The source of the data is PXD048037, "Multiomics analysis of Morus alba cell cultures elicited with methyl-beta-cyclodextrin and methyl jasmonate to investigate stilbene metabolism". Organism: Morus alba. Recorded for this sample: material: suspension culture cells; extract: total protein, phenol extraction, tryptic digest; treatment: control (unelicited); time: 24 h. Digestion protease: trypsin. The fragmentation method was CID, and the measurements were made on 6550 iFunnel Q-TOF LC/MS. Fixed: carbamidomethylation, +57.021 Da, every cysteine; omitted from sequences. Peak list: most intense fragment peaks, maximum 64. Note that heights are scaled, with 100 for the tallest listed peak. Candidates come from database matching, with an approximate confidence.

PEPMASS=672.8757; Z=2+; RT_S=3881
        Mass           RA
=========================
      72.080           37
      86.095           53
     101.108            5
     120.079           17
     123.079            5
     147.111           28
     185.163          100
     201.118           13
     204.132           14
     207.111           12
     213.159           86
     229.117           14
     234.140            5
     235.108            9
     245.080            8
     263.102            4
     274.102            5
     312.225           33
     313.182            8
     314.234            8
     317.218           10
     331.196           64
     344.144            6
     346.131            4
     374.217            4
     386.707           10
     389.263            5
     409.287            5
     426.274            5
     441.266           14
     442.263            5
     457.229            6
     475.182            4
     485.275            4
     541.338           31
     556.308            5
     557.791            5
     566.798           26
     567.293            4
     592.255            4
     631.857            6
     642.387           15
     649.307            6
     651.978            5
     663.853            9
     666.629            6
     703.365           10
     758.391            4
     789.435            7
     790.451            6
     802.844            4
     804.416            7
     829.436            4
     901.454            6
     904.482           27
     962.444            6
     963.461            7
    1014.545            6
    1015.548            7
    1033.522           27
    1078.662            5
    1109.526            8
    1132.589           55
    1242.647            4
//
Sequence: LVVEDFTPLPSK (0.99)
PTMs: none
Molecular formula: C63H101N13O19
Calculated mass: 1343.7337 Da
Share of listed intensity explained: 77%
Cleavages seen: 9 of 11
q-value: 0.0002
Protein: UTP--glucose-1-phosphate uridylyltransferase (L484_007784, W9S3E1)
Location: 176-187
Measured neutral mass: 1343.737 Da
Residues the ladder does not order: L1-V2, P10-S11
Ion assignments: 185.163 -> a2; 213.159 -> b2; 331.196 -> y3; 1132.589 -> y10; 86.095 -> Imm-L/I; 72.080 -> Imm-V; 312.225 -> b3; 541.338 -> y5; 147.111 -> y1; 904.482 -> y8; 1033.522 -> y9; 566.798 -> y10 2+; 120.079 -> Imm-F; 642.387 -> y6; 229.117 -> internal VE; 441.266 -> b4; 703.365 -> b6; 235.108 -> internal DF-CO; 313.182 -> y3-H2O; 1015.548 -> b9 isotope; 804.416 -> b7; 789.435 -> y7; 1014.545 -> b9; 344.144 -> internal VED; 901.454 -> b8; 556.308 -> b5; 557.791 -> y10-H2O 2+; 101.108 -> Imm-K; 426.274 -> y4-H2O; 263.102 -> internal DF